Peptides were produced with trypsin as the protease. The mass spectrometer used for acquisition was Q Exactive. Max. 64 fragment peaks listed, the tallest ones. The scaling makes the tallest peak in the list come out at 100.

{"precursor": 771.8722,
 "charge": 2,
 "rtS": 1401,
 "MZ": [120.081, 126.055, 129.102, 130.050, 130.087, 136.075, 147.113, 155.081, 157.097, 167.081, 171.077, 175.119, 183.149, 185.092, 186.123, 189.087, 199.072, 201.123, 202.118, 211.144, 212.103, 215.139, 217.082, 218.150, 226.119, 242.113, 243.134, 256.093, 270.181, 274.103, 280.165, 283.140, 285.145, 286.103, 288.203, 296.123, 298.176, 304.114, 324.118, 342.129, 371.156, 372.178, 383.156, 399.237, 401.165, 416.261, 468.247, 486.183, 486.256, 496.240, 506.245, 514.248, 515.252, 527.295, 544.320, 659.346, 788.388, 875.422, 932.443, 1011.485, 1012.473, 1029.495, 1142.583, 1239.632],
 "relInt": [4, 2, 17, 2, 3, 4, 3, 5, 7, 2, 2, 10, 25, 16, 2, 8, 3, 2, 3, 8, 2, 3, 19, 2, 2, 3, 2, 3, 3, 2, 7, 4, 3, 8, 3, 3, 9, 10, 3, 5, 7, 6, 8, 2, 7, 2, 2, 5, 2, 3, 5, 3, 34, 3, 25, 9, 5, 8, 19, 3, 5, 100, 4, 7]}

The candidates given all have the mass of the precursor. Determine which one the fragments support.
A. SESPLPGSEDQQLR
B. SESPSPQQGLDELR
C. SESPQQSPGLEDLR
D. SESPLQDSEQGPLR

A, peptide SESPLPGSEDQQLR. Count of matched b and y ions: 16 for A, 8 for B, 8 for C and 10 for D.

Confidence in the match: confident
Annotated peaks: 175.119 y1, 288.203 y2, 416.261 y3, 544.320 y4, 659.346 y5, 788.388 y6, 875.422 y7, 932.443 y8, 1029.495 y9, 515.252 y9²⁺, 1142.583 y10, 1239.632 y11, 217.082 b2, 304.114 b3, 401.165 b4, 514.248 b5, 399.237 y3-NH3, 527.295 y4-NH3, 1011.485 y9-H2O, 1012.473 y9-NH3, 506.245 y9-H2O²⁺, 199.072 b2-H2O, 286.103 b3-H2O, 383.156 b4-H2O, 496.240 b5-H2O, 189.087 a2, 486.256 a5, 155.081 internal-PG, 157.097 internal-SP-CO, 167.081 internal-SP-H2O, 183.149 internal-PL-CO, 185.092 internal-SP, 211.144 internal-PL, 242.113 internal-PGS, 256.093 internal-GSE-H2O, 274.103 internal-GSE, 280.165 internal-SPL-H2O, 298.176 internal-SPL, 371.156 internal-PGSE, 486.183 internal-PGSED